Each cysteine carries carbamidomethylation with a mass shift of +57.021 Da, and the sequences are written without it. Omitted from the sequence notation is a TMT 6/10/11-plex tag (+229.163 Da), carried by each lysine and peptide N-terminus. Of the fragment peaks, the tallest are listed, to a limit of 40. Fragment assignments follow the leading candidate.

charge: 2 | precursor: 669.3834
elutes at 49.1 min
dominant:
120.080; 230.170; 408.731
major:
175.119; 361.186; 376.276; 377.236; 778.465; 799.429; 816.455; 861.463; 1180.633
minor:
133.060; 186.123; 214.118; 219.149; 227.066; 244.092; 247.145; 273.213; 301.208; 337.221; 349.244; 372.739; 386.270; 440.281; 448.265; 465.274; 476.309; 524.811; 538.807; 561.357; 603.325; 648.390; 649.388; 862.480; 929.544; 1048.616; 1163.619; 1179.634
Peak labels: F immonium at 120.08; y1 at 175.12; tag ion at 230.17; a1 at 273.21; b1 at 301.21; b3 at 561.36; b4 at 648.39; b8 at 1048.62
Sequence: AFISLTSVDR (99%)
Formula: C57[13C]4H101N14[15N]O18
Mass error: -2.3 ppm
Intensity explained: 29%
Bonds covered: 5 of 9
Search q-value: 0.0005
Protein: Zinc finger protein 670 (ZNF670, Q9BS34)
Protein positions: 149-158
Stretches of unproven order: F2-I3, L5-V8

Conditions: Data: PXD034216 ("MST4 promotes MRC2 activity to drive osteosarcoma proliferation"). Species: Homo sapiens. Conditions of this sample: strain: SaOS-2; material: osteosarcoma cells; tmt mix: MST4 overexpression and empty vector control, three replicates each. Enzymatic digestion was performed using trypsin. The mass spectrometer used was Orbitrap Fusion, with HCD as the fragmentation method.